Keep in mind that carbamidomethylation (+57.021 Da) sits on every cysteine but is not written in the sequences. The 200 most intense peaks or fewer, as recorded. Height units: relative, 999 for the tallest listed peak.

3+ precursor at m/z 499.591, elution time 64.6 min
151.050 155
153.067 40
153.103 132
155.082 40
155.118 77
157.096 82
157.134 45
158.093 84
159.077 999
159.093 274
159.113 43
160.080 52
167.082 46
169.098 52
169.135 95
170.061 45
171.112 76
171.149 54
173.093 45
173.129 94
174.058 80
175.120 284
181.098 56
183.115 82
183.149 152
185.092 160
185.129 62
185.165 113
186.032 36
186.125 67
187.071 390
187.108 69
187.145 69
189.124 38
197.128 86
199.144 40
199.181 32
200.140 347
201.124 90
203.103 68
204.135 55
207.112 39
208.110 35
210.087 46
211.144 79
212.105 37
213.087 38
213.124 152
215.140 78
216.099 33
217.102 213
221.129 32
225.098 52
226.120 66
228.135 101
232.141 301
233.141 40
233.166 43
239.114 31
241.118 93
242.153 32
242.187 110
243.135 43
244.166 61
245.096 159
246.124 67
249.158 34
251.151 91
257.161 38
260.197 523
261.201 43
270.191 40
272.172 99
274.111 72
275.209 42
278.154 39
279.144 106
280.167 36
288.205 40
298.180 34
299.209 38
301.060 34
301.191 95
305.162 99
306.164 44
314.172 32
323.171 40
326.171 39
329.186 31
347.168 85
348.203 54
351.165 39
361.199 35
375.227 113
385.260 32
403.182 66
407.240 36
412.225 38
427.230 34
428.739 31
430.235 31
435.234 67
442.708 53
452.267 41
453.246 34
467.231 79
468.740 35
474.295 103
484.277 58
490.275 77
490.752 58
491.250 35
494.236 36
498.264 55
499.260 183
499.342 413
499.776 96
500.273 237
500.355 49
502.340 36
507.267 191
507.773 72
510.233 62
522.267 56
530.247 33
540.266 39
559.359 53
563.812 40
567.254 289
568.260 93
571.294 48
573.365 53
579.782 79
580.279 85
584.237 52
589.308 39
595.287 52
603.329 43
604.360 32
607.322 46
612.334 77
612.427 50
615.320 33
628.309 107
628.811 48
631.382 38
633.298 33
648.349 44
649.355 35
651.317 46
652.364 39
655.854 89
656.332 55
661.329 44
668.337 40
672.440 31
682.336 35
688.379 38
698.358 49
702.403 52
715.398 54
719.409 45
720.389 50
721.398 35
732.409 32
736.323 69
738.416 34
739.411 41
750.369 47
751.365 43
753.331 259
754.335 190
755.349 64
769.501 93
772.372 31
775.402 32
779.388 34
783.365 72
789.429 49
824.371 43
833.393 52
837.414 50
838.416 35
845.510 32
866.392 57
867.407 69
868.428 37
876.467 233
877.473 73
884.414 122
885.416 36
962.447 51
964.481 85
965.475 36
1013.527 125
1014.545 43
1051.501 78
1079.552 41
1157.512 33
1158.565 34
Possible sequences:
1. DASPLHSSEVVDLK	high
Modified residues: none
Theoretical neutral mass: 1495.7518 Da
Backbone bonds with an ion: 11 of 13
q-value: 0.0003
Precursor neutral mass: 1495.751 Da
Order not fixed by the main ion series: D1-A2, L13-K14
Assignments: 159.077 a2, 160.080 a2 13C, 187.071 b2, 242.187 y2-H2O, 260.197 y2, 261.201 y2 13C, 314.172 int(VVD), 348.203 int(PLH), 375.227 y3, 403.182 int(SSEV), 435.234 int(SPLH), 474.295 y4, 507.267 y9++, 507.773 y9++ 13C, 522.267 int(PLHSS), 563.812 y10++, 573.365 y5, 603.329 y11-H2O++, 612.334 y11++, 655.854 y12++, 702.403 y6, 789.429 y7, 876.467 y8, 877.473 y8 13C, 1013.527 y9

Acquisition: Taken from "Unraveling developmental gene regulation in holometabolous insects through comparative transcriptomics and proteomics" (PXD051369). The sample originates from Bombyx mori. Experimental condition: material: whole animal; time: pupa, day 3 post-pupation; stage: pupa. Enzymatic digestion was performed using trypsin. The fragmentation method was HCD, and the measurements were made on Orbitrap Exploris 480.